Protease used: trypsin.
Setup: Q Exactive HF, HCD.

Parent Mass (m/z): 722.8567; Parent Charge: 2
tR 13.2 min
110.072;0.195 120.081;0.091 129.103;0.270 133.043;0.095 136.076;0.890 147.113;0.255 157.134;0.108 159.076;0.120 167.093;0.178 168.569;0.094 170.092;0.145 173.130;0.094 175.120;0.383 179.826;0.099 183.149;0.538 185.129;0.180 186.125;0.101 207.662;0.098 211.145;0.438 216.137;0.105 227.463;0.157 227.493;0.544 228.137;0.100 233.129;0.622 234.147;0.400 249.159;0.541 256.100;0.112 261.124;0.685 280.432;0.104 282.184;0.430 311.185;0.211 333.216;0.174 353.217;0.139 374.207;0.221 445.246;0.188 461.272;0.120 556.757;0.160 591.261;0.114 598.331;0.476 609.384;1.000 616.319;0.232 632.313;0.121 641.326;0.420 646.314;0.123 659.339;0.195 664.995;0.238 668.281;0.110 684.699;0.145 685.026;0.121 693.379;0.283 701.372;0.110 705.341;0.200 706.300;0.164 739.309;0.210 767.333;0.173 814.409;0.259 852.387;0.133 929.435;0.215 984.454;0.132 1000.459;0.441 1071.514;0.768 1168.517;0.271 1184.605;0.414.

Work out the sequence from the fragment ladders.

The precursor's neutral mass is 1443.699 Da, given m/z 722.8567 and charge 2+.

y series from the C-terminal end, starting value H2O + H+ (19.018):
y1 147.113: +128.095 = K
y2 234.147: +87.034 = S
y3 333.216: +99.069 = V
y4 461.272: +128.056 = Q
y5 598.331: +137.059 = H
y7 814.409: +216.078 = possibly D + T, or E + S (order not shown)
y8 929.435: +115.026 = D
y9 1000.459: +71.024 = A
y10 1071.514: +71.055 = A
y11 1184.605: +113.091 = L/I
Last y ion to whole peptide (MH+): 260.10 = possibly E + M, or L/I + M(+15.99), or P + Y (order not shown)

Series: b; read from: N-terminus; start: a proton (1.007):
b2 261.124: +260.117 = possibly L/I + M(+15.99), or P + Y (order not shown)
b3 374.207: +113.083 = L/I
b4 445.246: +71.039 = A
b(n) 984.454: +539.208 = residues not identified by this step

Putting the steps together: [260.117]LAAD[216.078]HQVSK. This is not a full sequence. L = Leu or Ile.

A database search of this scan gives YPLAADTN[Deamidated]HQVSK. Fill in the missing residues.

Gap 260.117 -> YP (260.116)
Gap 216.078 -> TN[Deamidated] (216.075)
The peptide's calculated mass is 1443.699 Da.

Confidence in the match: good, 95%
Peaks accounted for: 110.072 is H immonium | 129.103 is y_1-H2O | 136.076 is Y immonium | 147.113 is y_1 | 157.134 is internal LA-CO | 183.149 is internal PL-CO | 185.129 is internal LA | 211.145 is internal PL | 216.137 is y_2-H2O | 228.137 is internal QV | 233.129 is a_2 | 234.147 is y_2 | 261.124 is b_2 | 282.184 is internal PLA | 333.216 is y_3 | 353.217 is internal PLAA | 374.207 is b_3 | 445.246 is b_4 | 461.272 is y_4 | 556.757 is b_10++ | 598.331 is y_5 | 632.313 is y_12-H2O++ | 641.326 is y_12++ | 814.409 is y_7 | 929.435 is y_8 | 984.454 is b_9 | 1000.459 is y_9 | 1071.514 is y_10 | 1184.605 is y_11